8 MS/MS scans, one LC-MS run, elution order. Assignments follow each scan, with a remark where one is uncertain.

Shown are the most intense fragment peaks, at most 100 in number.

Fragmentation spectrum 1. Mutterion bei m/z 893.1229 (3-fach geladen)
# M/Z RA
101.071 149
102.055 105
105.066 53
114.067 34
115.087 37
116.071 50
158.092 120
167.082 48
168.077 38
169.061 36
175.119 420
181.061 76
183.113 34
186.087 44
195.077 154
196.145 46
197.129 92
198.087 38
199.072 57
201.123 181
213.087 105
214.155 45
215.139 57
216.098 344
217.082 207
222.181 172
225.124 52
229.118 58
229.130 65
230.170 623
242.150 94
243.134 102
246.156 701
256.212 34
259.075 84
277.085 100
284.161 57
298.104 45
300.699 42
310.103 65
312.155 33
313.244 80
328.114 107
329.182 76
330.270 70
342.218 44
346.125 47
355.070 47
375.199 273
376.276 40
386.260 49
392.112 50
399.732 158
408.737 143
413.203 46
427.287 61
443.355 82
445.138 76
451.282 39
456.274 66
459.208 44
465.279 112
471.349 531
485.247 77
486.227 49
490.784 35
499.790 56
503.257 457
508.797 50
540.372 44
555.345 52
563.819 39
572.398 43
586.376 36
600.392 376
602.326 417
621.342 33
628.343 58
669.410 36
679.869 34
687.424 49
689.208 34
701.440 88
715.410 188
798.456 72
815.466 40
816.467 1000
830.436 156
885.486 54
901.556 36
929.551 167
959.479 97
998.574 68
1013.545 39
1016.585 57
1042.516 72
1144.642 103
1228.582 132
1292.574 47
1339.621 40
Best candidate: K[TMT6plex]LETDISQIQGEM[Oxidation]EDIVQEAR
Estimated probability: 90%
Other possibilities: [TMT6plex]-KLETDISQIQGEM[Oxidation]EDIVQEAR - 10%
Labelled peaks for the leading candidate: y1 at 175.119, y2 at 246.156, y3 at 375.199, y4 at 503.257, y5 at 602.326, y6 at 715.410, y7 at 830.436, y8 at 959.479, y11 at 1292.574, b2 at 471.349, b3 at 600.392, b3²⁺ at 300.699, b4 at 701.440, b5 at 816.467, b5²⁺ at 408.737, b6 at 929.551, b6²⁺ at 465.279, b7 at 1016.585, b7²⁺ at 508.797, b8 at 1144.642, y1-NH3 at 158.092, y2-NH3 at 229.130, y4-H2O at 485.247, y4-NH3 at 486.227, y9-CH4SO at 1042.516, y11-CH4SO at 1228.582, b4-H2O²⁺ at 342.218, b5-H2O at 798.456, b5-H2O²⁺ at 399.732, b6-H2O²⁺ at 456.274, b7-H2O at 998.574, b7-H2O²⁺ at 499.790, b8-H2O²⁺ at 563.819, a1 at 330.270, a2 at 443.355, a3 at 572.398, a6 at 901.556, internal-IS-H2O at 183.113, internal-QG at 186.087, internal-SQ-H2O at 198.087, internal-TD-H2O at 199.072, internal-IS at 201.123, internal-QI-CO at 214.155, internal-LE-CO at 215.139, internal-SQ at 216.098, internal-TD at 217.082, internal-LE-H2O at 225.124, internal-DI at 229.118, internal-QI at 242.150, internal-LE at 243.134, internal-EM[Oxidation]-H2O at 259.075, internal-EM[Oxidation] at 277.085, internal-ETD-H2O at 328.114, internal-ISQ at 329.182, internal-ETD at 346.125, internal-M[Oxidation]ED at 392.112, internal-LETD at 459.208, imm(Q) at 101.071, imm(E) at 102.055, tag ion at 230.170

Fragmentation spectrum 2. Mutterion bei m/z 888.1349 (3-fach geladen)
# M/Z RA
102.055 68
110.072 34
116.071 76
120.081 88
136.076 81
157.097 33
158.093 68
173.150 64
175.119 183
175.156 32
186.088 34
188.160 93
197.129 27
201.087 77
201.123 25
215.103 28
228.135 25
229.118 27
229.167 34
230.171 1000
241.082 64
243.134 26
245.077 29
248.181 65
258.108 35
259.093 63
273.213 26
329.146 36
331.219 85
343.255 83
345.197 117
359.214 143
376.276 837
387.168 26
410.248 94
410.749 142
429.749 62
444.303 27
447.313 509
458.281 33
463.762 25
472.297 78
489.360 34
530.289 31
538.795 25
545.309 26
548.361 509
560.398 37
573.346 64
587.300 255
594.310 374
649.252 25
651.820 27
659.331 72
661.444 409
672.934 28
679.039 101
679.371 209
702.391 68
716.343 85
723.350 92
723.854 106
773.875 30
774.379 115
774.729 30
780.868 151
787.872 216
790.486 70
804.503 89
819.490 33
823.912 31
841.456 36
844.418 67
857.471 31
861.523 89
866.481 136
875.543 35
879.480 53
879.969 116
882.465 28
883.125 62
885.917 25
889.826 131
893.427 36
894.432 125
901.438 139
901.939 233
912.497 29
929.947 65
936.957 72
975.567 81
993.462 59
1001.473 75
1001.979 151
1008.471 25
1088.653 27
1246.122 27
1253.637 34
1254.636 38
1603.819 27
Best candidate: [TMT6plex]-ELTERAEDEEE[Methyl]INAELTAK[TMT6plex]
Estimated probability: 40%
Other possibilities: [TMT6plex]-ELTERAEDEE[Methyl]EINAELTAK[TMT6plex] - 35%; [TMT6plex]-ELTERAE[Methyl]DEEEINAELTAK[TMT6plex] - 10%; [TMT6plex]-ELTERAEDE[Methyl]EEINAELTAK[TMT6plex] - 5%
Labelled peaks for the leading candidate: y1 at 376.276, y2 at 447.313, y3 at 548.361, y4 at 661.444, y5 at 790.486, y6 at 861.523, y7 at 975.567, y8 at 1088.653, b1 at 359.214, b2 at 472.297, b3 at 573.346, b4 at 702.391, b5²⁺ at 429.749, b8²⁺ at 587.300, b9²⁺ at 651.820, b10²⁺ at 716.343, b11²⁺ at 787.872, b12²⁺ at 844.418, b13²⁺ at 901.438, b14²⁺ at 936.957, b15²⁺ at 1001.473, y14-NH3²⁺ at 894.432, b5-NH3 at 841.456, b6-NH3 at 912.497, a1 at 331.219, a2 at 444.303, p-NH3³⁺ at 882.465, internal-NA-CO at 158.093, internal-NA at 186.088, internal-AE at 201.087, internal-IN at 228.135, internal-EE-H2O at 241.082, internal-EL at 243.134, internal-ED at 245.077, internal-EE at 259.093, imm(E) at 102.055, tag ion at 230.171, b13²⁺+i at 901.939, b15²⁺+i at 1001.979

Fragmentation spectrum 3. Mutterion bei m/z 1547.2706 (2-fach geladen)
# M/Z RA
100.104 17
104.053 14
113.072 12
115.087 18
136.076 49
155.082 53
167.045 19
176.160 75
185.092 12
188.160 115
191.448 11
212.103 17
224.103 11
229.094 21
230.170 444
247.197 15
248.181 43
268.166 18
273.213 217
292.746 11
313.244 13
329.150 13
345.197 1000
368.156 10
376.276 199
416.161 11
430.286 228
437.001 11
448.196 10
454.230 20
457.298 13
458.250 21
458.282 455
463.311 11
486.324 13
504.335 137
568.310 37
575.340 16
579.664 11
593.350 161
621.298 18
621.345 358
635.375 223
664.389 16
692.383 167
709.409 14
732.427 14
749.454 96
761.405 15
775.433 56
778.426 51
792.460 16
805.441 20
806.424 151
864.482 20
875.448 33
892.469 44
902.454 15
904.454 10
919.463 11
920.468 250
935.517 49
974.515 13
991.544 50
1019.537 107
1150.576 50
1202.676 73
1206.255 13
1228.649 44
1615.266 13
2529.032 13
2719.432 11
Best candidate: [TMT6plex]-DLYANNVMSGGTTMYPGIADRMQ[Deamidated]K[TMT6plex] picked at isotope +1
Estimated probability: 75%
Other possibilities: [TMT6plex]-DLYANNVMSGGTTMYPGIADRMQK[TMT6plex] picked at isotope +2 - 15%
Labelled peaks for the leading candidate: y1 at 376.276, y4 at 792.460, b1 at 345.197, b2 at 458.282, b3 at 621.345, b4 at 692.383, b5 at 806.424, b6 at 920.468, b7 at 1019.537, b8 at 1150.576, y4-NH3 at 775.433, y9-NH3 at 1228.649, y15-H2O²⁺ at 919.463, b6-H2O at 902.454, a2 at 430.286, a3 at 593.350, a4 at 664.389, a5 at 778.426, a6 at 892.469, a7 at 991.544, internal-PG at 155.082, internal-NN at 229.094, internal-PGI at 268.166, internal-PGIAD at 454.230, imm(M) at 104.053, imm(Y) at 136.076, tag ion at 230.170

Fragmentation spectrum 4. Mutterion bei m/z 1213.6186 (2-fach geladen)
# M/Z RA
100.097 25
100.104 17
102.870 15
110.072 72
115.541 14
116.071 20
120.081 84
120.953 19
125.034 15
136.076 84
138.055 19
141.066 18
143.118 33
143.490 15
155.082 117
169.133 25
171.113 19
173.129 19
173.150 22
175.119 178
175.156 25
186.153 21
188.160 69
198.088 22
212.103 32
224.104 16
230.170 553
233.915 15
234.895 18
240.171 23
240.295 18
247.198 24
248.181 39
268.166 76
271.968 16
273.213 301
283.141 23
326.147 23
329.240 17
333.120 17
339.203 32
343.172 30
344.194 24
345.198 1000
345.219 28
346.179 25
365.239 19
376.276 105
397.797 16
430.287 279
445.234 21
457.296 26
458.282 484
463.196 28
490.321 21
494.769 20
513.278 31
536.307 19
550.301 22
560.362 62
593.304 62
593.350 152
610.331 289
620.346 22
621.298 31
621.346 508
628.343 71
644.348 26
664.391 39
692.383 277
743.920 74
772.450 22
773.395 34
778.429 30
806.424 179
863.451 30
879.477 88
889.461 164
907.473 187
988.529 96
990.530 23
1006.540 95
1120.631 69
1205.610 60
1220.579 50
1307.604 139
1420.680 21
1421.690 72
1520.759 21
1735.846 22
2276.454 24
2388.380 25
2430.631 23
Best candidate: [TMT6plex]-DLYANTVLSGGTTMYPGIAD[Dehydrated]R
Estimated probability: 70%
Other possibilities: [TMT6plex]-DLYANTVLSGGTTMYPGLAD[Dehydrated]R - 20%
Labelled peaks for the leading candidate: y1 at 175.119, y3 at 343.172, y5 at 513.278, y6 at 610.331, y7 at 773.395, y12 at 1220.579, y13 at 1307.604, y14 at 1420.680, b1 at 345.198, b2 at 458.282, b3 at 621.346, b4 at 692.383, b5 at 806.424, b6 at 907.473, b7 at 1006.540, y3-NH3 at 326.147, y6-NH3 at 593.304, b6-H2O at 889.461, b7-H2O at 988.529, a2 at 430.287, a3 at 593.350, a4 at 664.391, a5 at 778.429, a6 at 879.477, internal-GI-CO at 143.118, internal-PG at 155.082, internal-GI at 171.113, internal-PGI at 268.166, internal-PGIA at 339.203, imm(Y) at 136.076, tag ion at 230.170

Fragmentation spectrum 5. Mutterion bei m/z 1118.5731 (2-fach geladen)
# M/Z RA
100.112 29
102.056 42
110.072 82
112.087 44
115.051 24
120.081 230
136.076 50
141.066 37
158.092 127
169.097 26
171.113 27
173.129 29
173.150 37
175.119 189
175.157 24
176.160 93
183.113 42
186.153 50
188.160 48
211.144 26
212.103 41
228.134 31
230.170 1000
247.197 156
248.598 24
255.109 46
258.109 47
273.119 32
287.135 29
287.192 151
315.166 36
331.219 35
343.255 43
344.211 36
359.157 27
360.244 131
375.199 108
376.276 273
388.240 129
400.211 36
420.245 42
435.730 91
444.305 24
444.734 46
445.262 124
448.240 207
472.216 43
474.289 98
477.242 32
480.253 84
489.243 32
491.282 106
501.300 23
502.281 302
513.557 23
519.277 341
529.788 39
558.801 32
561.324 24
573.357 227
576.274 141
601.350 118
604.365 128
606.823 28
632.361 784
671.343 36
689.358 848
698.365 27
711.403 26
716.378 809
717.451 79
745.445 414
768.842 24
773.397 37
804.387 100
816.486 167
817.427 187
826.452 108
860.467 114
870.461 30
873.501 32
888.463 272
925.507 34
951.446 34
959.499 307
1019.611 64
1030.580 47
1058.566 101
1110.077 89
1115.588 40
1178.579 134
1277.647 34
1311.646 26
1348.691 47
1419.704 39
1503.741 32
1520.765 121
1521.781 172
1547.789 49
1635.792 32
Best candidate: unidentified

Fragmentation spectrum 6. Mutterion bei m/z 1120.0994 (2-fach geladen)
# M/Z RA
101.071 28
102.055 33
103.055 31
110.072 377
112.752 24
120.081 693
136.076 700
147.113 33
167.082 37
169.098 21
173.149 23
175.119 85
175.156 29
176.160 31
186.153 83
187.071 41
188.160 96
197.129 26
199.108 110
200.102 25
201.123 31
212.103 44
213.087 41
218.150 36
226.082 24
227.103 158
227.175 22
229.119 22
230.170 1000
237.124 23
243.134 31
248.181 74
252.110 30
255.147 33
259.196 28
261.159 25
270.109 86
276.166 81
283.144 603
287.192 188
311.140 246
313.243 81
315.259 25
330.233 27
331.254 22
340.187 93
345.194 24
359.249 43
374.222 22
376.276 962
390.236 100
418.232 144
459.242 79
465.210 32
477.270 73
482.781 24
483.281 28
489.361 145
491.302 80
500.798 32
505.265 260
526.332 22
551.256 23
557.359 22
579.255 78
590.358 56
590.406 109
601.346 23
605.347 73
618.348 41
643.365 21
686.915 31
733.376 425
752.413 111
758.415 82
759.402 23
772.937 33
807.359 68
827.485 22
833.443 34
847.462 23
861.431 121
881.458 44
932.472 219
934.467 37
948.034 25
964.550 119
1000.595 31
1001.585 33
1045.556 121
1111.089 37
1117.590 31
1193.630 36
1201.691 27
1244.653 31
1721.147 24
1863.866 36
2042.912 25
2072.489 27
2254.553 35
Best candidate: [TMT6plex]-GMSIDQALAQLEFNDK[TMT6plex] picked at isotope +1
Estimated probability: 99%
Labelled peaks: y1 at 376.276, y2 at 491.302, y3 at 605.347, y4 at 752.413, y5 at 881.458, y8 at 1193.630, b1 at 287.192, b2 at 418.232, b3 at 505.265, b4 at 618.348, b5 at 733.376, b6 at 861.431, b7 at 932.472, b8 at 1045.556, b10 at 1244.653, y1-NH3 at 359.249, a1 at 259.196, a2 at 390.236, a3 at 477.270, a4 at 590.358, a6 at 833.443, p-NH3²⁺ at 1111.089, imm(Q) at 101.071, imm(E) at 102.055, imm(F) at 120.081, tag ion at 230.170

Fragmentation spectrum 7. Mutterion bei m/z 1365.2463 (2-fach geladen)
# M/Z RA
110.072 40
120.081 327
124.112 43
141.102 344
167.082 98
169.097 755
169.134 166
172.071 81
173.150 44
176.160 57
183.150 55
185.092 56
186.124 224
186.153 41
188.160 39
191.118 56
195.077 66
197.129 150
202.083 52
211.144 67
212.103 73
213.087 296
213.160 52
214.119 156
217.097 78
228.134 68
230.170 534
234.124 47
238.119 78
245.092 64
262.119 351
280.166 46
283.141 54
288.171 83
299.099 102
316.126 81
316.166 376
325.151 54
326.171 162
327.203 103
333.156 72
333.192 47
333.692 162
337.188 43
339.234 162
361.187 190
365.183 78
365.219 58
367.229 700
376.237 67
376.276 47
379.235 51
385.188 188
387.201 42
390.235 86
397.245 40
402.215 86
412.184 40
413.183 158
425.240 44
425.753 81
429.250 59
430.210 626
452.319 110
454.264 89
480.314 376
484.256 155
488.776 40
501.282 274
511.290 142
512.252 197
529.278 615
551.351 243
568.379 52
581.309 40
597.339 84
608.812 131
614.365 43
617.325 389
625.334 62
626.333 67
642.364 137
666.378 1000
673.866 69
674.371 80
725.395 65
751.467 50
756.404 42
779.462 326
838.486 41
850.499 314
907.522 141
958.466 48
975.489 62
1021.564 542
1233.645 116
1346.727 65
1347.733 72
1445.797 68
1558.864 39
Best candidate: [TMT6plex]-HIADLAGNPDLVLPVPAFNVINGGS
Estimated probability: 99%
Labelled peaks: y10 at 975.489, b1 at 367.229, b2 at 480.314, b3 at 551.351, b4 at 666.378, b5 at 779.462, b6 at 850.499, b7 at 907.522, b8 at 1021.564, b10 at 1233.645, b11 at 1346.727, b12 at 1445.797, y3-H2O at 202.083, y4-H2O at 316.126, y10-NH3 at 958.466, a1 at 339.234, a2 at 452.319, a5 at 751.467, internal-PAF at 316.166, internal-PDL at 326.171, internal-NVI at 327.203, internal-AFN at 333.156, internal-FNV at 361.187, internal-PVPA at 365.219, internal-PDLV at 425.240, internal-PAFN at 430.210, internal-PAFNV at 529.278, internal-PVPAFN at 626.333, internal-PAFNVI at 642.364, imm(H) at 110.072, imm(F) at 120.081, tag ion at 230.170, b11+i at 1347.733

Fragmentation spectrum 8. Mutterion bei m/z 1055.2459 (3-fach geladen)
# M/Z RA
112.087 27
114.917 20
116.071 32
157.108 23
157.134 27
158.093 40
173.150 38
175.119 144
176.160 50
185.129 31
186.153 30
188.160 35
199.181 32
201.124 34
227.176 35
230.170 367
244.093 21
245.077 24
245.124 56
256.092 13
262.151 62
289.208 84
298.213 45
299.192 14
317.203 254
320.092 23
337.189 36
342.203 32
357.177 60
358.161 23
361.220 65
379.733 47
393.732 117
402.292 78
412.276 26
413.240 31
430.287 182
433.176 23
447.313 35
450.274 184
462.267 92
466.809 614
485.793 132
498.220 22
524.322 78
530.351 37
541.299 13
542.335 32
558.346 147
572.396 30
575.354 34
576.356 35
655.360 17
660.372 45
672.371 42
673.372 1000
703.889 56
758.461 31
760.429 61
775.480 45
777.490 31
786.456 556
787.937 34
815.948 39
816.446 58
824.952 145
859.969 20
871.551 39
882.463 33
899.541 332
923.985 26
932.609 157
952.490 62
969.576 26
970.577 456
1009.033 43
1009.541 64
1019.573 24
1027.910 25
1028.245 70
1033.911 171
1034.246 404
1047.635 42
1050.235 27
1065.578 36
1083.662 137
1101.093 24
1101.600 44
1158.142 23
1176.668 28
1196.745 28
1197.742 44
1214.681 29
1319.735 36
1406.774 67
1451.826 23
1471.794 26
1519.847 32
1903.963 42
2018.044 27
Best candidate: [TMT6plex]-SLQDIIAILGM[Oxidation]DELSE[Methyl]EDK[TMT6plex]LTVSR
Estimated probability: 80%
Other possibilities: [TMT6plex]-SLQDIIAILGM[Oxidation]DELSEE[Methyl]DK[TMT6plex]LTVSR - 10%
Labelled peaks for the leading candidate: y1 at 175.119, y2 at 262.151, y3 at 361.220, y4 at 462.267, y5 at 575.354, y6 at 932.609, y6²⁺ at 466.809, y7 at 1047.635, y7²⁺ at 524.322, y9 at 1319.735, y9²⁺ at 660.372, y10 at 1406.774, y10²⁺ at 703.889, y11 at 1519.847, y11²⁺ at 760.429, y12²⁺ at 824.952, y13²⁺ at 882.463, b1 at 317.203, b2 at 430.287, b3 at 558.346, b4 at 673.372, b5 at 786.456, b6 at 899.541, b7 at 970.577, b8 at 1083.662, b9 at 1196.745, y1-H2O at 157.108, y1-NH3 at 158.093, y2-NH3 at 245.124, y12-H2O²⁺ at 815.948, y12-NH3²⁺ at 816.446, b2-H2O at 412.276, b4-H2O at 655.360, b12-CH4SO at 1451.826, a1 at 289.208, a2 at 402.292, a3 at 530.351, a5 at 758.461, a6 at 871.551, p-CH4SO³⁺ at 1033.911, internal-IA-CO at 157.134, internal-IA at 185.129, internal-II-CO at 199.181, internal-LS at 201.124, internal-II at 227.176, internal-QD at 244.093, internal-DE at 245.077, internal-IIA at 298.213, internal-GM[Oxidation]D at 320.092, internal-DII at 342.203, internal-LQD at 357.177, internal-DEL at 358.161, internal-DIIA at 413.240, internal-LGM[Oxidation]D at 433.176, internal-K[TMT6plex]LT at 572.396, imm(R-NH3) at 112.087, tag ion at 230.170, p-CH4SO³⁺+i at 1034.246

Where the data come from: The sample originates from Mus musculus. Sample conditions: strain: C57BL/6 background; material: tibialis anterior muscle; health: mixed: healthy and Duchenne muscular dystrophy models; multiplexed genotypes: wild type, mdx, mdx52 (3 mice each); fraction: IEF fraction 21. enzyme=trypsin. Recorded with HCD fragmentation (instrument: Q Exactive).